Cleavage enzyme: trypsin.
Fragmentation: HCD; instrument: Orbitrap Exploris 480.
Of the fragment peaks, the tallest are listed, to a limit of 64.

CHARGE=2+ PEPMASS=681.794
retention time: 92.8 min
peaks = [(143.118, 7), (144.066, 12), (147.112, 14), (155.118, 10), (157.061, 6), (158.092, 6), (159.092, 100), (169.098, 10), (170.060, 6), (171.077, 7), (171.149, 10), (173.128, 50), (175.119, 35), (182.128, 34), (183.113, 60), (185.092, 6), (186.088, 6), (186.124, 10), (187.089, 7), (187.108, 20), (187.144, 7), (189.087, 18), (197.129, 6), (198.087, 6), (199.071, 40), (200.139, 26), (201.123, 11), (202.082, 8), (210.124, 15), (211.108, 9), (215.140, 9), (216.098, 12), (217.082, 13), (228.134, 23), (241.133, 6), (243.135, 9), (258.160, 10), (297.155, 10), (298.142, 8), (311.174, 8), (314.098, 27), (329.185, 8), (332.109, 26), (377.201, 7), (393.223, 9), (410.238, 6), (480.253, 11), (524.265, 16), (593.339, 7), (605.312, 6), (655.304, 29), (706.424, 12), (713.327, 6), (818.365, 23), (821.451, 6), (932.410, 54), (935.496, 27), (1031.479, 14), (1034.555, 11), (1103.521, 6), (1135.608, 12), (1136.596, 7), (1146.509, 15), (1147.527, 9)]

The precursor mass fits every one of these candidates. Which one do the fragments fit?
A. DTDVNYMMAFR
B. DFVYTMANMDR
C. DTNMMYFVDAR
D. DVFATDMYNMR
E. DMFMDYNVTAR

Choice A, DTDVNYMMAFR. Totals of matched b and y ions: 10 for A, 1 for B, 3 for C, 1 for D and 1 for E.

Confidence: almost certain, 99%
Fragment annotation: 158.09 [y(1)-17] | 175.12 [y(1)] | 189.09 [a(2)] | 199.07 [b(2)-18] | 217.08 [b(2)] | 314.10 [b(3)-18] | 332.11 [b(3)] | 393.22 [y(3)] | 524.27 [y(4)] | 655.30 [y(5)] | 818.37 [y(6)] | 932.41 [y(7)] | 1031.48 [y(8)] | 1146.51 [y(9)]
Further peaks fit a co-eluting peptide: INTVNDLIAYAR/2 at m/z 681.87, with 228.13 [b(2)] | 329.19 [b(3)] | 480.25 [y(4)] | 593.34 [y(5)] | 706.42 [y(6)] | 821.45 [y(7)] | 935.50 [y(8)] | 1135.61 [y(10)]